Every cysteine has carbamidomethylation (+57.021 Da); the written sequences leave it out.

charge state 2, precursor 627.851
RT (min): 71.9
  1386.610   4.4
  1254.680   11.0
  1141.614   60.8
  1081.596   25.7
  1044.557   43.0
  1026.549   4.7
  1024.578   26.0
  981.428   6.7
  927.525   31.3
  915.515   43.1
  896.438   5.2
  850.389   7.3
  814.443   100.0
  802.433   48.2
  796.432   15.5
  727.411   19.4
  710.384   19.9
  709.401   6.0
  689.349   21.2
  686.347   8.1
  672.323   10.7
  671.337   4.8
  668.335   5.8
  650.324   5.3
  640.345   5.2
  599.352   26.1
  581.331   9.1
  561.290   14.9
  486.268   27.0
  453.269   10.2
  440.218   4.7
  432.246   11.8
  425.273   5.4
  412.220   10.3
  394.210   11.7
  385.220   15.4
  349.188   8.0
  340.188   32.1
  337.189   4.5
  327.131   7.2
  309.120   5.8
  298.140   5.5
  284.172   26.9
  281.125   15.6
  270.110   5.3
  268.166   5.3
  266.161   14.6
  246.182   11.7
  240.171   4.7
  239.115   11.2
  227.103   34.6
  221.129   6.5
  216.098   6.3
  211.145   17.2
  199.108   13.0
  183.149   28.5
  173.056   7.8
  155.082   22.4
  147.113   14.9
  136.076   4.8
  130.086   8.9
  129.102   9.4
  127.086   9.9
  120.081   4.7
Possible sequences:
1) LPEILQEGEVK, 0.99
Modifications: none
Formula: C56H95N13O19
Monoisotopic mass: 1253.6867 Da
Share of listed intensity explained: 40%
Bonds covered: 9 of 10
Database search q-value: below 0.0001
Peak labels: 147.113 y1 | 246.182 y2 | 432.246 y4 | 561.290 y5 | 689.349 y6 | 802.433 y7 | 915.515 y8 | 1044.557 y9 | 1141.614 y10 | 211.145 b2 | 340.188 b3 | 453.269 b4 | 129.102 y1-H2O | 130.086 y1-NH3 | 671.337 y6-H2O | 672.323 y6-NH3 | 1026.549 y9-H2O | 183.149 a2 | 425.273 a4 | 581.331 int(PEILQ)

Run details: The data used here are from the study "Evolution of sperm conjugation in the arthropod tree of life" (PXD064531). Conditions of this sample: organism: Cuerna striata; material: spermatostyles (pooled from several males); extract: SDS-PAGE gel slice, in-gel tryptic digest; fraction: gel slice 3. Protein digestion was performed with trypsin. Acquisition instrument: Orbitrap Fusion Lumos.